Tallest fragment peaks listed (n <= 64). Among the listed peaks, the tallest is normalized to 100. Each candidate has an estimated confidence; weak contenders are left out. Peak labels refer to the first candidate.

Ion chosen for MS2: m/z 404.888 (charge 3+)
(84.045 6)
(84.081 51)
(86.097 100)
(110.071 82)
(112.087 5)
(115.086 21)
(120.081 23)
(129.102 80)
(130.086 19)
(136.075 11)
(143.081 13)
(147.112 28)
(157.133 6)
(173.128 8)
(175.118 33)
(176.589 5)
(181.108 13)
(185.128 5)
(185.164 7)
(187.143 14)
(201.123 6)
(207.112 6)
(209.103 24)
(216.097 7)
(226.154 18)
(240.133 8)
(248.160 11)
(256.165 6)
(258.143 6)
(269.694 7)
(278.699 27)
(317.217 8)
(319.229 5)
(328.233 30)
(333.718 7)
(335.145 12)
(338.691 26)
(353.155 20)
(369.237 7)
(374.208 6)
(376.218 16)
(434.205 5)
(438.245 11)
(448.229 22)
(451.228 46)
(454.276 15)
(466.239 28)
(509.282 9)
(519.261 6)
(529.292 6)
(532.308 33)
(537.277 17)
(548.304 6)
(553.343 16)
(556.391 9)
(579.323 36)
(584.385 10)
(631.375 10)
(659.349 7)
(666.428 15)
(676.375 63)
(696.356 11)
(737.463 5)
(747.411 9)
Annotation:
84.05  Imm-E-H2O
84.08  Imm-K-NH3
86.10  Imm-L/I
110.07  Imm-H
112.09  Imm-R-NH3
120.08  Imm-F
157.13  int LA-CO
173.13  int SL-CO
175.12  y1
181.11  a2
185.13  int LA
201.12  int SL
209.10  b2
216.10  int AGS
226.15  int PK
240.13  int GSL-H2O
258.14  int GSL
335.15  b4-H2O
338.69  y5^2
353.16  b4
374.21  y6^2
434.21  y3-NH3
438.25  a5
448.23  b5-H2O
451.23  y3
466.24  b5
509.28  a6
519.26  b6-H2O
529.29  y10-H2O^2
537.28  b6
579.32  y4
659.35  y5-NH3
676.38  y5
747.41  y6
Likeliest peptide: HAGSLAPKFER
Chance of being right: 99%
PTMs: none | Matched intensity: 61% | Cleavages seen: 7 of 10 | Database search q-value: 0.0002 | Observed mass: 1211.642 Da | Residues the ladder does not order: H1-A2, G3-S4, F9-E10

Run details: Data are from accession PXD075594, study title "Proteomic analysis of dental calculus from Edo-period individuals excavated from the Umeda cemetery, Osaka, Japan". The sample: organism: Homo sapiens; material: dental calculus (archaeological). The digest was prepared with trypsin. The instrument in this experiment was Q Exactive Plus; ions were fragmented by HCD.